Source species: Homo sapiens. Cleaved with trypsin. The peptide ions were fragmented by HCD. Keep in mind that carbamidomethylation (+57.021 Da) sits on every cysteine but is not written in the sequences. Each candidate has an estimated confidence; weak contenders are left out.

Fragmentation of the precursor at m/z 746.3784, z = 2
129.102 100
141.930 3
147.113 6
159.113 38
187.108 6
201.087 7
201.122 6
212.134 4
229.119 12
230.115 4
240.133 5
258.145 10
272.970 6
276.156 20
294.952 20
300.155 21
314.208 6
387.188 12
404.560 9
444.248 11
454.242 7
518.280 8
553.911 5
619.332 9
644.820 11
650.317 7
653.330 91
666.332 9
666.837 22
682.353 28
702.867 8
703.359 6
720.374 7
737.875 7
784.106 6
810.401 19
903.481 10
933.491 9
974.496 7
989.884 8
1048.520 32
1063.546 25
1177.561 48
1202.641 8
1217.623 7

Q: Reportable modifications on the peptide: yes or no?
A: Yes (deamidation on Q11).

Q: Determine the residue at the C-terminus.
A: K, lysine.

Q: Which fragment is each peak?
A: y1-H2O at 129.102 | y1 at 147.113 | a2 at 159.113 | b2 at 187.108 | y2-H2O at 258.145 | y2 at 276.156 | y3-H2O at 387.188 | b4 at 444.248 | y4 at 518.280 | y5 at 619.332 | y11-NH3^2+ at 644.820 | y11^2+ at 653.330 | y12^2+ at 702.867 | prec-NH3^2+ at 737.875 | y8 at 933.491 | y9 at 1048.520 | y10 at 1177.561

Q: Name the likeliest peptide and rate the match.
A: SVKEDSNLTLQ(deam)EK (0.99)

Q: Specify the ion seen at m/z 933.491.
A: It is y8 at m/z 933.491: the last 8 residues (SNLTLQEK), charge 1+.

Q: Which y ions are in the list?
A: y1, y2, y4, y5, y8, y9, y10, y11 and y12.